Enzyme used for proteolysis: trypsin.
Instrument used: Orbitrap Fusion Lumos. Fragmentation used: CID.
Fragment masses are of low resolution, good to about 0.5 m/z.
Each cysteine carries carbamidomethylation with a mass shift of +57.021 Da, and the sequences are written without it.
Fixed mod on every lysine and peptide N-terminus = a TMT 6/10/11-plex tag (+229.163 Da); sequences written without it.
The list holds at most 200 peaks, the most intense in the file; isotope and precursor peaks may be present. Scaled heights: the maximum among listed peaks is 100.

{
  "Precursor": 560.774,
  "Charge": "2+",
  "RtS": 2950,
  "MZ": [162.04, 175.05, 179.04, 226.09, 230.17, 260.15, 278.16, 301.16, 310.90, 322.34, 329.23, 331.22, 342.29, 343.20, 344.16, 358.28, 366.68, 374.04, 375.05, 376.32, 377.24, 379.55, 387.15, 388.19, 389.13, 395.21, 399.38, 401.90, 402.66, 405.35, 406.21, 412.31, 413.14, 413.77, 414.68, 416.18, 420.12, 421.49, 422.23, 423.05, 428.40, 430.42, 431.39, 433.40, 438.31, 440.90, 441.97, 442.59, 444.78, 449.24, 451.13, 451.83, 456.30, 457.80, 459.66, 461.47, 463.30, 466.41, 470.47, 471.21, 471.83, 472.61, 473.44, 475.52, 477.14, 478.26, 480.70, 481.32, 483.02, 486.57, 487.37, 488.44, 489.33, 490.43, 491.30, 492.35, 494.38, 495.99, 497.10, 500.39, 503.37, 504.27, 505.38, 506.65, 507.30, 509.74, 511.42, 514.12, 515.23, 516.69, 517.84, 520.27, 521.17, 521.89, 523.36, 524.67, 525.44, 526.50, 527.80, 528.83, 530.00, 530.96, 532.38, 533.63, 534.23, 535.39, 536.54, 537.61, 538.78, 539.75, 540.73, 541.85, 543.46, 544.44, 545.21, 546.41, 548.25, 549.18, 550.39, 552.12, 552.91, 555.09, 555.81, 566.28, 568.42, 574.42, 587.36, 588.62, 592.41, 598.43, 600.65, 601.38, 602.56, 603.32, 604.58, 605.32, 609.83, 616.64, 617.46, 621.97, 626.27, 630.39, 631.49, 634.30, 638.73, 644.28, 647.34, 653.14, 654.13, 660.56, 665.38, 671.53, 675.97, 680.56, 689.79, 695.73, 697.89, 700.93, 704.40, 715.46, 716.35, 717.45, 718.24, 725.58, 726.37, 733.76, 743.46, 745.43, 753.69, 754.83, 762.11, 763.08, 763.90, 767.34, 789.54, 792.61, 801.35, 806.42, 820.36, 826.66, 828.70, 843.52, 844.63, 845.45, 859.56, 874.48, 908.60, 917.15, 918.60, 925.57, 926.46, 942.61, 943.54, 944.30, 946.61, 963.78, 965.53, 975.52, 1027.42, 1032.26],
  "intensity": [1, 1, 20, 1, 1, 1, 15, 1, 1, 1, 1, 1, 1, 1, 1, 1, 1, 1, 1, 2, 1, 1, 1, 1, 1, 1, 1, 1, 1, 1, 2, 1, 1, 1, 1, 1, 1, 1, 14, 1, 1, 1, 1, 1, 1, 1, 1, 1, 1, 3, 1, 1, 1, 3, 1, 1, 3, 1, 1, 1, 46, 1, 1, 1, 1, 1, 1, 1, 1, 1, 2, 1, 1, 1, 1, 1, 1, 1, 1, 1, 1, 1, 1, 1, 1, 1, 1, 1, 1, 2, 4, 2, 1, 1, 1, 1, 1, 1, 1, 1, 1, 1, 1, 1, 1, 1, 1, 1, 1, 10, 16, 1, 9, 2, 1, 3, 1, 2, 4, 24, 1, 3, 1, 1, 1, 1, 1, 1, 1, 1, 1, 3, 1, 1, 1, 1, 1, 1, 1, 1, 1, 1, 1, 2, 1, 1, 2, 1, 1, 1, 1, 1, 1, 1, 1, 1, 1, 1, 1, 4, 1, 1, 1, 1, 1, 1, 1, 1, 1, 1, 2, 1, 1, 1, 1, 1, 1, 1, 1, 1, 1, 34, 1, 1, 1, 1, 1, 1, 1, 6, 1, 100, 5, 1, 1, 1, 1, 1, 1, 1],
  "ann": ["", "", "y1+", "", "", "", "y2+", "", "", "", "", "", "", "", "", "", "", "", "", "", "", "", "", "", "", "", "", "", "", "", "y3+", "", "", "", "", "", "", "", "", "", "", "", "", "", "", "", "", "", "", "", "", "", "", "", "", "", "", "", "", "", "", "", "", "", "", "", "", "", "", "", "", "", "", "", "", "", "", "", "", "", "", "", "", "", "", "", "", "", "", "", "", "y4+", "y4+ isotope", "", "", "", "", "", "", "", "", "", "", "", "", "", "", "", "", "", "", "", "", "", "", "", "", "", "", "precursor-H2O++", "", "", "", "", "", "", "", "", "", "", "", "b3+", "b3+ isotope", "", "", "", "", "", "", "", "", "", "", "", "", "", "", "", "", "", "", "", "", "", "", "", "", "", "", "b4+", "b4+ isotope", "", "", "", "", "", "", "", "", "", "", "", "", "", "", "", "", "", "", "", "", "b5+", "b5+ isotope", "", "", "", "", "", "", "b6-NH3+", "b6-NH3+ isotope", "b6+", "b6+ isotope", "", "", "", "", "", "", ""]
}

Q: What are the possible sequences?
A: AWNNQVC
Est. probability: 99%

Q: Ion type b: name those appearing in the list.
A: b3, b4, b5 and b6.

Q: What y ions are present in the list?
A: y1, y2, y3 and y4.